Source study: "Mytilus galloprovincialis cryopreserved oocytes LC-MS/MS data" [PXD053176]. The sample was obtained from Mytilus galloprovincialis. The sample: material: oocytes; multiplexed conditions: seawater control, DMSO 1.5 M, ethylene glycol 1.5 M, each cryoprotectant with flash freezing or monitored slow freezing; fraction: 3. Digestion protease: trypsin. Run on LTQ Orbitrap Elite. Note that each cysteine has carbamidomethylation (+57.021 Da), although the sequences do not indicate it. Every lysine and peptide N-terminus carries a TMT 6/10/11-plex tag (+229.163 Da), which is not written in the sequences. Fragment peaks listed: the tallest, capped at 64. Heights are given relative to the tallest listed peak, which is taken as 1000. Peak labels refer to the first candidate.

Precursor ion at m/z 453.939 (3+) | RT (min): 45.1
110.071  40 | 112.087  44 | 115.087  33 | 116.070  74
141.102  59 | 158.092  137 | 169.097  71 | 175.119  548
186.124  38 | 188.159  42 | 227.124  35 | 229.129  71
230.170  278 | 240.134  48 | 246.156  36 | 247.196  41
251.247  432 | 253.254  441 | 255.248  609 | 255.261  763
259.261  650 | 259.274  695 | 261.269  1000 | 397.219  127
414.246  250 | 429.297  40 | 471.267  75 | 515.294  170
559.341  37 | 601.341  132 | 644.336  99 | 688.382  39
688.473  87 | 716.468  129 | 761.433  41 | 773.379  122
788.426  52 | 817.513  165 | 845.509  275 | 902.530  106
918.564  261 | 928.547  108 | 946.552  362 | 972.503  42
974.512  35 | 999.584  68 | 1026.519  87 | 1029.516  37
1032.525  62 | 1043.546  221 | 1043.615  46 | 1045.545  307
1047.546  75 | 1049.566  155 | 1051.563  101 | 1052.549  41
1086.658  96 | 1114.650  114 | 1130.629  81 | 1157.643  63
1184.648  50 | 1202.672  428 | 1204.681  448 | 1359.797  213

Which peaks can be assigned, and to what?
112.087 (imm R-NH3) | 158.092 (y_1-NH3) | 175.119 (y_1) | 229.129 (y_2-NH3) | 230.170 (whole tag) | 240.134 (internal PAA) | 246.156 (y_2) | 397.219 (y_4-NH3) | 414.246 (y_4) | 515.294 (y_5) | 644.336 (y_6) | 688.473 (a_2) | 716.468 (b_2) | 773.379 (y_7) | 817.513 (a_3) | 845.509 (b_3) | 918.564 (a_4) | 928.547 (b_4-H2O) | 946.552 (b_4) | 1043.615 (b_5) | 1086.658 (a_6) | 1114.650 (b_6) | 1359.797 (parent)

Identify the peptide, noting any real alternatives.
* KEETPAAR (confidence 0.99)

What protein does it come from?
Protein disulfide-isomerase (MGAL_10B011470, A0A8B6EJ02), residues 305 to 312 (other genes whose proteins hold it: 1).

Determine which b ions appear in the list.
b2, b3, b4, b5 and b6.

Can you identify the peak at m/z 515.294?
The m/z 515.294 peak is y_5, meaning the last 5 residues (TPAAR), charge 1+.